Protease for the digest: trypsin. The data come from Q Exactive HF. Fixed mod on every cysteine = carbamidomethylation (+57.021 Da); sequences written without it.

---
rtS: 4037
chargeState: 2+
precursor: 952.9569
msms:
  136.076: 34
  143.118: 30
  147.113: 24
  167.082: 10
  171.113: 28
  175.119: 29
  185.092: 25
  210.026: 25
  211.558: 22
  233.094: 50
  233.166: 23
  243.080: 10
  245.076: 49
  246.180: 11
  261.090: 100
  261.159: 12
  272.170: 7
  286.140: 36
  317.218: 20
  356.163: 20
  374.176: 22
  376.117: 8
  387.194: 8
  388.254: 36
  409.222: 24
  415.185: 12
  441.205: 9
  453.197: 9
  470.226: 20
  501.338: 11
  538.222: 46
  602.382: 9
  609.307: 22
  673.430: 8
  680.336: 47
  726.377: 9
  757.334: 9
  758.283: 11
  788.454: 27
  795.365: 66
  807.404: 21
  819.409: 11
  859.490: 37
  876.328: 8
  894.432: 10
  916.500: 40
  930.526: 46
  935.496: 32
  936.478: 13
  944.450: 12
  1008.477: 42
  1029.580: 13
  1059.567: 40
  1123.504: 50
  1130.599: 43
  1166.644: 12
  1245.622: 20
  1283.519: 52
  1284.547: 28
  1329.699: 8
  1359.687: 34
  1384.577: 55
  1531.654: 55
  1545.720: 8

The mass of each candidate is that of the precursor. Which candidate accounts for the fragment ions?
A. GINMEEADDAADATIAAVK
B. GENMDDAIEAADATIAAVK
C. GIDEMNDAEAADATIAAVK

The answer is C, GIDEMNDAEAADATIAAVK. Matched fragment ions of the b and y series: 11 for A, 11 for B and 18 for C.

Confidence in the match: 0.90
Fragment assignments: 143.118 -> a2 | 147.113 -> y1 | 171.113 -> b2 | 246.180 -> y2 | 286.140 -> b3 | 317.218 -> y3 | 376.117 -> internal-DEM | 388.254 -> y4 | 415.185 -> b4 | 501.338 -> y5 | 602.382 -> y6 | 673.430 -> y7 | 680.336 -> y14++ | 788.454 -> y8 | 859.490 -> y9 | 930.526 -> y10 | 944.450 -> parent-NH3++ | 1059.567 -> y11 | 1130.599 -> y12 | 1245.622 -> y13 | 1359.687 -> y14